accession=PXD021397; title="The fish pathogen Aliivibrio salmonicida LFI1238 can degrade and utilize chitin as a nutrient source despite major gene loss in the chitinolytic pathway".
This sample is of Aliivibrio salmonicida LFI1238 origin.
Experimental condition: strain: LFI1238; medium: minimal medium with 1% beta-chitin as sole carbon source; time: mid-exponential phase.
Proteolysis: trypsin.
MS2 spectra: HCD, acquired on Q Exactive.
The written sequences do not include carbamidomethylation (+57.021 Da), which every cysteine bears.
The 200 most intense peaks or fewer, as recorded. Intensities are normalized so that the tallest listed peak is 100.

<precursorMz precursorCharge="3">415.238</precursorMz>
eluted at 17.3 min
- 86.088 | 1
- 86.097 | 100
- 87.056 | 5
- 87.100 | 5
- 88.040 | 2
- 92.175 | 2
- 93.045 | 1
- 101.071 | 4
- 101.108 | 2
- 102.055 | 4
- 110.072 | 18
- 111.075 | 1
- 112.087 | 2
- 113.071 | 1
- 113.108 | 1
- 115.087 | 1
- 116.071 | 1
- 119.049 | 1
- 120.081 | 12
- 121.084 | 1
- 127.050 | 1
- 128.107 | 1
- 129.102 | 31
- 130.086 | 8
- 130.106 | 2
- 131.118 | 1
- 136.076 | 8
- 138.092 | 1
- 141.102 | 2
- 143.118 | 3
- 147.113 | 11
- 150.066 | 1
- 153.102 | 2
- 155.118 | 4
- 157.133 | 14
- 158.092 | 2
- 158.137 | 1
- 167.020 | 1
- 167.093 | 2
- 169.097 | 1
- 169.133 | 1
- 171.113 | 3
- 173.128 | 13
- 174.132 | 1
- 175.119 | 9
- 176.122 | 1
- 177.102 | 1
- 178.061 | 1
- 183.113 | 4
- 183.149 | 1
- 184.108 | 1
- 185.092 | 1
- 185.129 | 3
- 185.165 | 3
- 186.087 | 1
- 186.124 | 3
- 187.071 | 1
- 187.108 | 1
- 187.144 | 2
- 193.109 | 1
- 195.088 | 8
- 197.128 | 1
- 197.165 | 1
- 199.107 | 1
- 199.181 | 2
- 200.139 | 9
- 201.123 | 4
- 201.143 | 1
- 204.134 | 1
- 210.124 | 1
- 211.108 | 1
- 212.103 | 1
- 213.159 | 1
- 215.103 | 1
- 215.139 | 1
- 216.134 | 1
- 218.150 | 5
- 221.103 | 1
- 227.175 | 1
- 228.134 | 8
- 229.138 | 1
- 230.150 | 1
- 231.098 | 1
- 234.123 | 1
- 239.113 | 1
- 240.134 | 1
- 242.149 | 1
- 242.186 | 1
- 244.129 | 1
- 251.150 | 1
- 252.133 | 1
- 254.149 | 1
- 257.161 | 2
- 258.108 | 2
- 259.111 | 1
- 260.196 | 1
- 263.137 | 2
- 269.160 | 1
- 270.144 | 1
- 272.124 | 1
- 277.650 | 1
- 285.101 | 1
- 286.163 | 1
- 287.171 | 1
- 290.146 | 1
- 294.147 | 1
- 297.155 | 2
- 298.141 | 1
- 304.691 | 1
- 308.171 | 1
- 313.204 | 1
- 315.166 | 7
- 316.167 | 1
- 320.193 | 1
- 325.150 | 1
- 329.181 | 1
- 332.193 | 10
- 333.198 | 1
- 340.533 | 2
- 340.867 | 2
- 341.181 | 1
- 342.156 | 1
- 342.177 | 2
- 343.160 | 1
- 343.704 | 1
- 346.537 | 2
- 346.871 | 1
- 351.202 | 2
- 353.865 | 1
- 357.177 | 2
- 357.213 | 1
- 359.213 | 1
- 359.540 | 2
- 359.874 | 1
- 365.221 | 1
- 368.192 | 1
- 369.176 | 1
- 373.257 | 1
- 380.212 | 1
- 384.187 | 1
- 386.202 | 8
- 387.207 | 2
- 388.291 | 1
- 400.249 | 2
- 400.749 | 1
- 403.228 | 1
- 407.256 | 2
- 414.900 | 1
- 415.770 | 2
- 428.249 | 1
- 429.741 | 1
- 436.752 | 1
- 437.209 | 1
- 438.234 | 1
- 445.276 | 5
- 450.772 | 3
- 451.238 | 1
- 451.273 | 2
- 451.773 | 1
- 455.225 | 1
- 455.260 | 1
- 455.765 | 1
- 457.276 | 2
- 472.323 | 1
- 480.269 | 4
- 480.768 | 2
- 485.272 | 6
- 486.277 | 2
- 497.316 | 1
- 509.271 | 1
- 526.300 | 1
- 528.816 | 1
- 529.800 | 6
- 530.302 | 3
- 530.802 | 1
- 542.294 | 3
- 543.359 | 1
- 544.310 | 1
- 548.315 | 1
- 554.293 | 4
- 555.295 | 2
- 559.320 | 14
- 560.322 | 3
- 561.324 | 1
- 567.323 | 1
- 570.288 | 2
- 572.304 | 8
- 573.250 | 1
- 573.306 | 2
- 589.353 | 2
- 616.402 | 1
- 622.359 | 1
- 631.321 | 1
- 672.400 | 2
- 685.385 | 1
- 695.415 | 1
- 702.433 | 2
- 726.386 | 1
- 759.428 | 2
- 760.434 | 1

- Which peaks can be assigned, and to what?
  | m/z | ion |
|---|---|
| 147.113 | y1 +K |
| 218.150 | y2 +A |
| 332.193 | y3 +N |
| 445.276 | y4 +I |
| 559.320 | y5 +N |
| 672.400 | y6 +I |
| 759.428 | y7 +S |
| 529.800 | y10^2+ +EAV |
| 186.124 | b2 +KG |
| 315.166 | b3 +E |
| 386.202 | b4 +A |
| 485.272 | b5 +V |
| 572.304 | b6 +S |
| 685.385 | b7 +I |
| 129.102 | y1-H2O |
| 130.086 | y1-NH3 |
| 200.139 | y2-H2O |
| 201.123 | y2-NH3 |
| 428.249 | y4-NH3 |
| 542.294 | y5-NH3 |
| 169.097 | b2-NH3 |
| 297.155 | b3-H2O |
| 298.141 | b3-NH3 |
| 368.192 | b4-H2O |
| 369.176 | b4-NH3 |
| 185.092 | b4-NH3^2+ |
| 554.293 | b6-H2O |
| 277.650 | b6-H2O^2+ |
| 101.108 | a1 |
| 287.171 | a3 |
| 457.276 | a5 |
| 544.310 | a6 |
| 143.118 | int(AV-CO) |
| 158.092 | int(NA-CO) |
| 171.113 | int(AV) |
| 186.087 | int(NA) |
| 187.071 | int(GE) |
| 187.108 | int(VS) |
| 228.134 | int(IN) |
| 258.108 | int(GEA) |
| 342.177 | int(NIN) |
| 357.177 | int(GEAV) |
| 455.260 | int(ININ) |
| 86.097 | immonium L/I |
| 87.056 | immonium N |
| 102.055 | immonium E |
| 87.100 | immonium L/I iso1 |
| 130.106 | y1-H2O iso1 |
| 201.143 | y2-H2O iso1 |
| 229.138 | int(IN) iso1 |
| 259.111 | int(GEA) iso1 |
| 316.167 | b3 iso1 |
| 333.198 | y3 iso1 |
| 387.207 | b4 iso1 |
| 486.277 | b5 iso1 |
| 530.302 | y10^2+ iso1 |
| 530.802 | y10^2+ iso2 |
| 555.295 | b6-H2O iso1 |
| 560.322 | y5 iso1 |
| 561.324 | y5 iso2 |
| 573.306 | b6 iso1 |
| 760.434 | y7 iso1 |

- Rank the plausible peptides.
  - KGEAVSININAK	confident

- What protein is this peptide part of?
  Flagellin (flaA, B6EJF7), residues 203 to 214.

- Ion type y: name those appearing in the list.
  y1, y2, y3, y4, y5, y6, y7 and y10.

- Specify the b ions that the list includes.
  b2, b3, b4, b5, b6 and b7.

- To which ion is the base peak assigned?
  The m/z 86.097 peak is immonium L/I, meaning the immonium ion of leucine or isoleucine.